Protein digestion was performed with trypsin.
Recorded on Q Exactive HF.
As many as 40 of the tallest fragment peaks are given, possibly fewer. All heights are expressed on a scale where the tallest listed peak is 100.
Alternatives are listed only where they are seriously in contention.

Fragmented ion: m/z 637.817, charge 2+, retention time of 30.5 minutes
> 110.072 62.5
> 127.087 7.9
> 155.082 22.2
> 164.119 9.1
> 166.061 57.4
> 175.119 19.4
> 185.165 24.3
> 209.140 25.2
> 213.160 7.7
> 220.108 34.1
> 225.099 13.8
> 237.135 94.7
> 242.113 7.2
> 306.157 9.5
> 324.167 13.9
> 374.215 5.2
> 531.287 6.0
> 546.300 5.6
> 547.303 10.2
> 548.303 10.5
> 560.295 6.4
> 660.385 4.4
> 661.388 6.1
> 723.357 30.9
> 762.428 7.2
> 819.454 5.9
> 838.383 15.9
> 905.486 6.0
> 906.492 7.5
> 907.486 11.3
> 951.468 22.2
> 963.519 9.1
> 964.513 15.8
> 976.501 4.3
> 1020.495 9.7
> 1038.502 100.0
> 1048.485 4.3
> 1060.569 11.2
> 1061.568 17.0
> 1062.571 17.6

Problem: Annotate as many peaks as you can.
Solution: y1 = 175.119 | y3 = 374.215 | y4 = 560.295 | y5 = 723.357 | y6 = 838.383 | y7 = 951.468 | y8 = 1038.502 | b2 = 237.135 | b3 = 324.167 | y8-H2O = 1020.495 | b3-H2O = 306.157 | a2 = 209.140 | internal HS = 225.099 | H immonium = 110.072

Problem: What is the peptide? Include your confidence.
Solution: VHSIDYWAQR
Probability: 0.99
Competing matches: n/a

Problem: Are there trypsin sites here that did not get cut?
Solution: No, none.

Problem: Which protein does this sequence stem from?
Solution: Uncharacterized protein (NMQ05_09175, A0ACD4BBW7, Microbacterium maritypicum), residues 114 to 123; it is shared, with other genes numbering 1.

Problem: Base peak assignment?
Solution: Assignment for m/z 1038.502: y8, i.e. the last 8 residues (SIDYWAQR), charge 1+.

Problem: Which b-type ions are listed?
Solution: b2 and b3.